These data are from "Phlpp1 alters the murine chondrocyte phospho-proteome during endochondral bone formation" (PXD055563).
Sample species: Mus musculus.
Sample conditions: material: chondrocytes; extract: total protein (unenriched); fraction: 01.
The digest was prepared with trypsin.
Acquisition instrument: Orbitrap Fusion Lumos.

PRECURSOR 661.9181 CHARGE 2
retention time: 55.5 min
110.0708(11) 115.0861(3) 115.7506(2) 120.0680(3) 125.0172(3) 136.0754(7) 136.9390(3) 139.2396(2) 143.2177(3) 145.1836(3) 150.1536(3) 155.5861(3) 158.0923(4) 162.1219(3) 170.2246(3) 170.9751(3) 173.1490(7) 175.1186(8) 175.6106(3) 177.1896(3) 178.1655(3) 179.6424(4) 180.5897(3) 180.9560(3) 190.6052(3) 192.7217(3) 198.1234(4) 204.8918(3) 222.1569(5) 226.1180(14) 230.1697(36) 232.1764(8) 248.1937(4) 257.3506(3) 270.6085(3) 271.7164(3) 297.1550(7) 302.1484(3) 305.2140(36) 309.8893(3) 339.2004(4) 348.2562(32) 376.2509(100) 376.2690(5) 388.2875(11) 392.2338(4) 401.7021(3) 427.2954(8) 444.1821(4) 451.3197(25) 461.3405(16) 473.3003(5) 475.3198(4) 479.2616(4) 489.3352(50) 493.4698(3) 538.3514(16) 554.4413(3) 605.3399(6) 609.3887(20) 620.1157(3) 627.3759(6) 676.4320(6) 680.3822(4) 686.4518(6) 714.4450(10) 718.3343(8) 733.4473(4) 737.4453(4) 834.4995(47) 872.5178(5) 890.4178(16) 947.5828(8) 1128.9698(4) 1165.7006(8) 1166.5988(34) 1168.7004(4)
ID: (tmtpro)-ALPQASK(tmtpro), near certain
Bonds covered: 6 of 6
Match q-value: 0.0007
Order not shown by the fragments: none
Fragment assignments:
- b1, 376.25
- b2, 489.34
- y5, 834.50
- tag ion, 305.21
- a1, 348.26
- y1, 451.32
- y3, 609.39
- a2, 461.34
- y2, 538.35
- internal-PQ, 226.12
- b4, 714.45
- y6, 947.58
- internal-PQA, 297.16
- a4, 686.45
- b6, 872.52
- y4, 737.45
- internal-LPQ, 339.20
- internal-PQ-CO, 198.12